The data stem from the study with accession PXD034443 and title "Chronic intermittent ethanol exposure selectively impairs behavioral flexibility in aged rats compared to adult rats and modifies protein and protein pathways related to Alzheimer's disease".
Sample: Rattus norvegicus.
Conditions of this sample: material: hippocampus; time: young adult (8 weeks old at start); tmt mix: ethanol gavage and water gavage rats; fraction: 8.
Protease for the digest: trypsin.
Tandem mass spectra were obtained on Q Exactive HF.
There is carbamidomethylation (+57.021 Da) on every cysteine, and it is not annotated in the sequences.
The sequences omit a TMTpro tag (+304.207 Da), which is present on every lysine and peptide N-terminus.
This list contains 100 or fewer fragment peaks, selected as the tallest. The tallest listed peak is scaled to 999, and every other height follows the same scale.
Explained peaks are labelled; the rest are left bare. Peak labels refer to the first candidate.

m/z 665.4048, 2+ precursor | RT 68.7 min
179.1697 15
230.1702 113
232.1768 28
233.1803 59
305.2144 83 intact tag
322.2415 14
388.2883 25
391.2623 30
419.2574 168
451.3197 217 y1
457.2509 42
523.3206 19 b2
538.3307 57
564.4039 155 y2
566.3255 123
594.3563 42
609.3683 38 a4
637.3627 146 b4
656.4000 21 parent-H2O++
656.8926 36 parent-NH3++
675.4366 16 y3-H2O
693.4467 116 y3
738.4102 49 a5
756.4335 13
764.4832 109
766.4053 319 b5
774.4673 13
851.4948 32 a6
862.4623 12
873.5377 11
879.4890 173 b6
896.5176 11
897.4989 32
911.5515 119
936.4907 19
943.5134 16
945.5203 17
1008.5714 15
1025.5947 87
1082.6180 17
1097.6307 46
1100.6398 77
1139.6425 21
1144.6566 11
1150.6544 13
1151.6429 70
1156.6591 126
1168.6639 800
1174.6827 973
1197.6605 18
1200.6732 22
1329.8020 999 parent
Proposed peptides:
1) AFGGEIK 0.90
Modified residues: only the fixed ones | Formula: C49[13C]14H102N10[15N]4O16 | Mass error: +0.1 ppm | Share of listed intensity explained: 42% | Protein: Voltage-dependent calcium channel subunit alpha-2/delta-3 (Cacna2d3, Q8CFG5) | Measured neutral mass: 1328.795 Da